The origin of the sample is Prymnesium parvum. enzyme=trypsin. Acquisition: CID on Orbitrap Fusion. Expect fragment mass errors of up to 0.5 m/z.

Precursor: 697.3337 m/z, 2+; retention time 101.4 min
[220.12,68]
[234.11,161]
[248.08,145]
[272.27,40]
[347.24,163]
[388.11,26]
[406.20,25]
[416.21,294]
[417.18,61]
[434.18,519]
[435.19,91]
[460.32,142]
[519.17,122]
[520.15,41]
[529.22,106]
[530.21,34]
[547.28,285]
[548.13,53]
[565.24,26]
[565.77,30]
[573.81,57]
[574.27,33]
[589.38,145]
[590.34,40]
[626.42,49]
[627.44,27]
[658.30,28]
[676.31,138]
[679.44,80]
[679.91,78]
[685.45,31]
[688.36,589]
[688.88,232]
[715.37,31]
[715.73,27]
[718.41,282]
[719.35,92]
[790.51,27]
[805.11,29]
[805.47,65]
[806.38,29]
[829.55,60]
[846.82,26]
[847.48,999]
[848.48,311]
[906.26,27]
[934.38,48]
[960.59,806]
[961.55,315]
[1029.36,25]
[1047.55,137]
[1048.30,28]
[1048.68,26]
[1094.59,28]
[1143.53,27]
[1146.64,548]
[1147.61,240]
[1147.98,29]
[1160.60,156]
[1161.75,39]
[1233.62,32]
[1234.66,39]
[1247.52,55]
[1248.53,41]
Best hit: C[+57.0215]SWIEEELLSK
Probability: 99%
Could also be: none
PTMs: carbamidomethylation on C1
Chemical formula: C61H96N14O21S
Calculated monoisotopic mass: 1392.6595 Da
Mass error: -4.8 ppm
Intensity explained: 87%
Backbone bonds with an ion: 10 of 10
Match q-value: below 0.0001
Protein: phosphoenolpyruvate carboxylase (AB1Y20_013305, A0AB34IN59)
Position in protein: 486-496
Interpreted peaks: 220.12 [a2]; 234.11 [y2]; 248.08 [b2]; 347.24 [y3]; 406.20 [a3]; 416.21 [b3-18]; 434.18 [b3]; 435.19 [b3 M+1]; 460.32 [y4]; 519.17 [a4]; 529.22 [b4-18]; 547.28 [b4]; 548.13 [b4 M+1]; 573.81 [y9^2]; 589.38 [y5]; 590.34 [y5 M+1]; 658.30 [b5-18]; 676.31 [b5]; 688.36 [p-18^2]; 718.41 [y6]; 719.35 [y6 M+1]; 805.47 [b6]; 806.38 [b6 M+1]; 829.55 [y7-18]; 847.48 [y7]; 848.48 [y7 M+1]; 934.38 [b7]; 960.59 [y8]; 961.55 [y8 M+1]; 1047.55 [b8]; 1146.64 [y9]; 1147.61 [y9 M+1]; 1160.60 [b9]; 1161.75 [b9 M+1]; 1233.62 [y10]; 1247.52 [b10]; 1248.53 [b10 M+1]